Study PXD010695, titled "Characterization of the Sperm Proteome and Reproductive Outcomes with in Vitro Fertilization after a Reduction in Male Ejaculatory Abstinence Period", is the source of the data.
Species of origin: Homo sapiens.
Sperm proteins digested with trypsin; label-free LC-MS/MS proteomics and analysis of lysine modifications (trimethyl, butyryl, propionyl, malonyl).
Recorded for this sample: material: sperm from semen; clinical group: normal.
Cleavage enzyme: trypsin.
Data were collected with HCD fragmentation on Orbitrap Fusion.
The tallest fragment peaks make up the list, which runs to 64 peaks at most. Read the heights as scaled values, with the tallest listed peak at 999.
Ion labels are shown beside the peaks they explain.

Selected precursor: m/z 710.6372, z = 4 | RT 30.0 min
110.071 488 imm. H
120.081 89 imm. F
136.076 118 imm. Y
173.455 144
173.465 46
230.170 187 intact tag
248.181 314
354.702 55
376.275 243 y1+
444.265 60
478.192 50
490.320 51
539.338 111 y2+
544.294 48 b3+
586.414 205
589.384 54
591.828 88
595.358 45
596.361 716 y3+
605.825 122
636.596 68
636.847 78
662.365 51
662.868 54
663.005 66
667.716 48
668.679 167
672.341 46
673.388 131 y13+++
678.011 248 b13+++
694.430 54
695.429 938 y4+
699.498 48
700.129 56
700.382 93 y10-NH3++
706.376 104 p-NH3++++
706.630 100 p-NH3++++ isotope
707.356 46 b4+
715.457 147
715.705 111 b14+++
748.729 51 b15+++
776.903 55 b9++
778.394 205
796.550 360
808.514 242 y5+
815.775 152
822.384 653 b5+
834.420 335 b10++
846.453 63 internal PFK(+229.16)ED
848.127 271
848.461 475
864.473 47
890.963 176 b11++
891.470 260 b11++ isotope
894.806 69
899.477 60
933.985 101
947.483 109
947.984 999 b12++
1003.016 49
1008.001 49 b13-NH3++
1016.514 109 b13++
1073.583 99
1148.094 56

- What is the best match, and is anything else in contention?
  (+229.16)-EQGYDPFK(+229.16)EDLNHLVGYK(+229.16) (prob. 99%)

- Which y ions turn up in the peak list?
  y1, y2, y3, y4, y5 and y13.